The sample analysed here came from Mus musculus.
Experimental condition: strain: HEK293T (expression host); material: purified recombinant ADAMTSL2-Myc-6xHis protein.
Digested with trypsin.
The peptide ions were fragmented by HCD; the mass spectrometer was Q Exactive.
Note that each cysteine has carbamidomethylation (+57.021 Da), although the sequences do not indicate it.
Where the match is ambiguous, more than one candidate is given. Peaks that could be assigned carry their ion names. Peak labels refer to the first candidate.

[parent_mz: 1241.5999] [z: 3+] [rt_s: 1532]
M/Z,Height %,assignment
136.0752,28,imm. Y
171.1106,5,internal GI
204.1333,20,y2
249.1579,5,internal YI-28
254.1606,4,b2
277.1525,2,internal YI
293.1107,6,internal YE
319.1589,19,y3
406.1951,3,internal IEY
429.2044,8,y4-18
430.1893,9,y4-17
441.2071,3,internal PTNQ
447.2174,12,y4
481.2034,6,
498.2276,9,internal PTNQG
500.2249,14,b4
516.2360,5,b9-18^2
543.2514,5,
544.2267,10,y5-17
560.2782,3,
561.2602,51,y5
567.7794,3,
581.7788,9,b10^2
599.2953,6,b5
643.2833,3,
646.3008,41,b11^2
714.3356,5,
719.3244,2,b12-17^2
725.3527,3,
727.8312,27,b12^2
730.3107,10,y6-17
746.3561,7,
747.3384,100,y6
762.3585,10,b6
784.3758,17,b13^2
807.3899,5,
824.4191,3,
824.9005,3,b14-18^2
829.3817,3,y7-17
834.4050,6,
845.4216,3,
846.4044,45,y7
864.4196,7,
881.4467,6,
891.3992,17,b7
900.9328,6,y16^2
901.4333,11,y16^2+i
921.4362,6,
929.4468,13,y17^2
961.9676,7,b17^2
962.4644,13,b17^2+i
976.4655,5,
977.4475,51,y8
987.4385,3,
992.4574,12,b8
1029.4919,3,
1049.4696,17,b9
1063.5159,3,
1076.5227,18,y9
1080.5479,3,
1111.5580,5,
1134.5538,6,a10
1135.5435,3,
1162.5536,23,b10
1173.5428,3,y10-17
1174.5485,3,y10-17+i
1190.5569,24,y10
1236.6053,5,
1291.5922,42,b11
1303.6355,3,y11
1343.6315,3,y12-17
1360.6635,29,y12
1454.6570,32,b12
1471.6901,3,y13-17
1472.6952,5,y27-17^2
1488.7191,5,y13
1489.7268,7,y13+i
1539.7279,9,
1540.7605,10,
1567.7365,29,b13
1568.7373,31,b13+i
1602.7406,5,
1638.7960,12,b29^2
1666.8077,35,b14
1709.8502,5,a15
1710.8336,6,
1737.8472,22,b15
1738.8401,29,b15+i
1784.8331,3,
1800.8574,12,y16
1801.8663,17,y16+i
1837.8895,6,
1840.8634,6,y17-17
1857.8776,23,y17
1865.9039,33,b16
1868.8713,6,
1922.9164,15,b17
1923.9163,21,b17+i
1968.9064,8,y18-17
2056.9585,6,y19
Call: RPMDVYETGIEYIVAQGPTNQGLNVMVWNQN[Deamidated]GK, probability 99%
PTMs: deamidation on N31; Bond coverage: 27 of 32; Protein: ADAMTS-like protein 2 (Adamtsl2, Q7TSK7); Position in protein: 288-320; Taxon: Mus musculus; Precursor neutral mass: 3721.778 Da; Residues the ladder does not order: R1-P2, M3-D4, P18-N20, G32-K33